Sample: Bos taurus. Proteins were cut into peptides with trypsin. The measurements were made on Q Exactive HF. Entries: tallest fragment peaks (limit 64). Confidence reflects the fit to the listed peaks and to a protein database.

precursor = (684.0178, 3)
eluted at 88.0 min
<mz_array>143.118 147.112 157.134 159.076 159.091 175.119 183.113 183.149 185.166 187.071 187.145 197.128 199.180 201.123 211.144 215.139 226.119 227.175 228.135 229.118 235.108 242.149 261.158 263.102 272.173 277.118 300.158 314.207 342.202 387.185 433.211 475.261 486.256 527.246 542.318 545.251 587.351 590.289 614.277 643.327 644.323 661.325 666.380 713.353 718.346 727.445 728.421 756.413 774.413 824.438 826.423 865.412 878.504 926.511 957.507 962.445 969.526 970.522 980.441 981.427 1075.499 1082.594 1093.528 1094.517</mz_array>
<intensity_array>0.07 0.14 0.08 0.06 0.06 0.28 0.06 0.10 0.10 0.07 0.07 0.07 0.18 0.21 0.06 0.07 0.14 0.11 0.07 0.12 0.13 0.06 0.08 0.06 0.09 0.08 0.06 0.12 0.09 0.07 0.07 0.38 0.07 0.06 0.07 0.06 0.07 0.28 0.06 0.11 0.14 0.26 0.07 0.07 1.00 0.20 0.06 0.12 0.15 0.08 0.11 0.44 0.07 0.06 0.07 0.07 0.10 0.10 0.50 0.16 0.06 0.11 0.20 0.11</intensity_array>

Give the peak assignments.
  159.076 b(2)
  175.119 y(1)
  183.113 int. SL-H2O
  187.071 int. GE
  199.180 int. LL-CO
  201.123 int. SL
  227.175 int. LL
  229.118 int. LD
  235.108 int. DF-CO
  263.102 int. DF
  314.207 int. SLL
  342.202 int. ELV
  387.185 int. SGEL
  433.211 y(8)(2+)
  475.261 y(4)
  527.246 b(6)-H2O
  545.251 b(6)
  590.289 y(5)
  644.323 b(7)
  661.325 y(6)
  718.346 y(7)
  826.423 b(9)-H2O
  865.412 y(8)
  980.441 y(9)
  1093.528 y(10)

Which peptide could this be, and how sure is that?
ASSGELVSLLLDFGADTQAR, probability 0.99

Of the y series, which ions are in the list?
y1, y4, y5, y6, y7, y8, y9 and y10.

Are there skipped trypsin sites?
There are none.

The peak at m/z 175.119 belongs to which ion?
That peak, m/z 175.119, is y(1): the last residue (R), charge 1+.

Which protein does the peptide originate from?
Ankyrin repeat and SOCS box containing 9 (ASB9, G3MZM5), residues 220 to 239.